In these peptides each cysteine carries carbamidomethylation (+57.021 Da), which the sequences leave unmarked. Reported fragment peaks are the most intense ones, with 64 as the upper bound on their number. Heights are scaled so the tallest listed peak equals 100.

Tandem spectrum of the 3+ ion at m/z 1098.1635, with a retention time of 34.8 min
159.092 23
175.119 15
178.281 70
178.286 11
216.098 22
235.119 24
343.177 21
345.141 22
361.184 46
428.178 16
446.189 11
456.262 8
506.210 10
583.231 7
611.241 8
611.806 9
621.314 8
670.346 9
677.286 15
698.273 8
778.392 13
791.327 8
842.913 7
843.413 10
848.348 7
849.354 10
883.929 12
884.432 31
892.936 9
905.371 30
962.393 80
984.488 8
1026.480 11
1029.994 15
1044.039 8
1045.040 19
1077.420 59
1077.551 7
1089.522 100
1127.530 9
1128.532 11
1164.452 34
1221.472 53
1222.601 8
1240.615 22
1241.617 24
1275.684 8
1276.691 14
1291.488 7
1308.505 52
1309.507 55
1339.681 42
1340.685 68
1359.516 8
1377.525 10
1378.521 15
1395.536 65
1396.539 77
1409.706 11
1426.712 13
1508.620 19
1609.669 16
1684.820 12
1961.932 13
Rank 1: VGWLTNM[Oxidation]HATLVSQETLSSGSN[Deamidated]GGGNSNDGER (95%)
Modified residues: oxidation on M7 and deamidation on N22 | Elemental formula: C133H210N42O54S | Calculated mass: 3291.4698 Da | Error: -0.4 ppm | Matched intensity: 71% | Cleavages seen: 21 of 31 | Measured neutral mass: 3291.469 Da | Residues the ladder does not order: V1-W3, T5-A9, Q14-E15, S27-D29, G30-E31
What each peak is: 159.092 (imm W), 175.119 (y1), 216.098 (TN internal), 343.177 (b3), 345.141 (SQE internal), 361.184 (y3), 446.189 (SQET internal), 456.262 (b4), 611.241 (y13^2), 611.806 (b11-18^2), 670.346 (b12^2), 677.286 (y6), 698.273 (y15^2), 791.327 (y7), 848.348 (y8), 883.929 (b16-18^2), 892.936 (b16^2), 905.371 (y9), 962.393 (y10), 984.488 (b18-17^2), 1026.480 (b9), 1077.420 (y11), 1127.530 (b10), 1128.532 (b10 13C), 1164.452 (y12), 1221.472 (y13), 1222.601 (b11-18), 1240.615 (b11), 1241.617 (b11 13C), 1275.684 (b12-64), 1291.488 (y14-17), 1308.505 (y14), 1309.507 (y14 13C), 1339.681 (b12), 1340.685 (b12 13C), 1377.525 (y15-18), 1378.521 (y15-17), 1395.536 (y15), 1396.539 (y15 13C), 1426.712 (b13), 1508.620 (y16), 1609.669 (y17)

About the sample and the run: Sample conditions: organism: Bacillus subtilis; material: purified RNA polymerase complex; genotype: RNAP from helD and rpoE (delta) deletion strain; treatment: HelD added; extract: SEC-enriched crosslinked peptides; fraction: SEC fraction 7. The peptides come from proteins digested with trypsin. MS used: Orbitrap Fusion Lumos.